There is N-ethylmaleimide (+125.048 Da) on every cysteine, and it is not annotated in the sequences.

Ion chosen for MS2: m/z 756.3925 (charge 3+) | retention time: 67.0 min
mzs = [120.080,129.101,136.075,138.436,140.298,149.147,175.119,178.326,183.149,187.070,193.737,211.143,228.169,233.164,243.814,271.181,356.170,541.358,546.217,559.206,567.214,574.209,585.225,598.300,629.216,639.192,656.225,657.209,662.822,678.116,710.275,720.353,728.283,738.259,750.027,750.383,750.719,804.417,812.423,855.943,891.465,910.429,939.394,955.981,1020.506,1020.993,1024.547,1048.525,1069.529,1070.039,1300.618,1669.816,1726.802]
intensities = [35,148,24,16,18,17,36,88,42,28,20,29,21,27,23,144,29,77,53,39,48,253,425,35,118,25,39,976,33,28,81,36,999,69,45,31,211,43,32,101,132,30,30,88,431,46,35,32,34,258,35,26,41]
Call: KVEEASALYGSLAEYDPIRR [90%]
Elemental formula: C100H159N27O33
Calculated mass: 2266.1594 Da
Share of listed intensity explained: 29%
Bond coverage: 9 of 19
Protein: Protein farnesyltransferase/geranylgeranyltransferase type-1 subunit alpha (FGENESH: predicted gene_2.132, A0A0K3C8X1)
Position in protein: 319-338
Species: Rhodotorula toruloides
Stretches of unproven order: A7-G10, S11-D16, P17-R19
What each peak is:
1020.506,y18++
1070.039,y19++
750.719,p-NH3+++
271.181,y4++
891.465,y16++
855.943,y15++
955.981,y17++
541.358,y4
1726.802,b16
175.119,y1
812.423,y14++
1048.525,b10
750.383,p-H2O+++
211.143,b2-NH3
136.075,immonium Y
228.169,b2

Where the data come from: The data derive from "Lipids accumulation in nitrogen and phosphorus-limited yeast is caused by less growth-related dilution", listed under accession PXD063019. Species listed for the study: Yarrowia lipolytica and Rhodotorula toruloides. Experimental condition: strain: IFO0880; material: cells; method: label-free data-dependent acquisition, Orbitrap Fusion Lumos. The peptides come from proteins digested with trypsin. Spectra were acquired by HCD fragmentation.